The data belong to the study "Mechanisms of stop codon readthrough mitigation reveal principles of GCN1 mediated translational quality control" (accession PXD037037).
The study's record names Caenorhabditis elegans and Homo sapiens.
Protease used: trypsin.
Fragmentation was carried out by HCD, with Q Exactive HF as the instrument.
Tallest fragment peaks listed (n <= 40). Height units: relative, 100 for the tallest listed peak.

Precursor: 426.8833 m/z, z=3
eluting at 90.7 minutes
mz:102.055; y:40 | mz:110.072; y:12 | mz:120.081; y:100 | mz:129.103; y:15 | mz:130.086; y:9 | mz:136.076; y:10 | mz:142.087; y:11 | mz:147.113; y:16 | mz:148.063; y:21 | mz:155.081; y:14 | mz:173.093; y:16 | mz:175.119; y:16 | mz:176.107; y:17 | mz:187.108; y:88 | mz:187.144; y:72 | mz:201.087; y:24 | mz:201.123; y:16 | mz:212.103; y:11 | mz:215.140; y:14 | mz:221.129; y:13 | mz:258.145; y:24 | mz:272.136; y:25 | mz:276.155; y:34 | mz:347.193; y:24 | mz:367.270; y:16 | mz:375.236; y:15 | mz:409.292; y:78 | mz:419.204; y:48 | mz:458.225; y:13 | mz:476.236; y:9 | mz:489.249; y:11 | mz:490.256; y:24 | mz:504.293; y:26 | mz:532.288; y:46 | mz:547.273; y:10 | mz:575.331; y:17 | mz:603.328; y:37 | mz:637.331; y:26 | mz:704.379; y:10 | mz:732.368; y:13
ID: RDFLAEAEAK(cm)A
P(correct): 70%
Other possibilities: anything else - 30%
Precursor neutral mass: 1277.628 Da
Annotation:
mz:102.055; y:40; ion:imm E | mz:110.072; y:12; ion:unassigned | mz:120.081; y:100; ion:imm F | mz:129.103; y:15; ion:unassigned | mz:130.086; y:9; ion:unassigned | mz:136.076; y:10; ion:unassigned | mz:142.087; y:11; ion:unassigned | mz:147.113; y:16; ion:unassigned | mz:148.063; y:21; ion:unassigned | mz:155.081; y:14; ion:unassigned | mz:173.093; y:16; ion:unassigned | mz:175.119; y:16; ion:unassigned | mz:176.107; y:17; ion:unassigned | mz:187.108; y:88; ion:unassigned | mz:187.144; y:72; ion:unassigned | mz:201.087; y:24; ion:unassigned | mz:201.123; y:16; ion:unassigned | mz:212.103; y:11; ion:unassigned | mz:215.140; y:14; ion:unassigned | mz:221.129; y:13; ion:unassigned | mz:258.145; y:24; ion:y2-H2O+ | mz:272.136; y:25; ion:b2+ | mz:276.155; y:34; ion:y2+ | mz:347.193; y:24; ion:y3+ | mz:367.270; y:16; ion:unassigned | mz:375.236; y:15; ion:unassigned | mz:409.292; y:78; ion:unassigned | mz:419.204; y:48; ion:b3+ | mz:458.225; y:13; ion:y4-H2O+ | mz:476.236; y:9; ion:y4+ | mz:489.249; y:11; ion:unassigned | mz:490.256; y:24; ion:unassigned | mz:504.293; y:26; ion:a4+ | mz:532.288; y:46; ion:b4+ | mz:547.273; y:10; ion:y5+ | mz:575.331; y:17; ion:a5+ | mz:603.328; y:37; ion:b5+ | mz:637.331; y:26; ion:unassigned | mz:704.379; y:10; ion:unassigned | mz:732.368; y:13; ion:b6+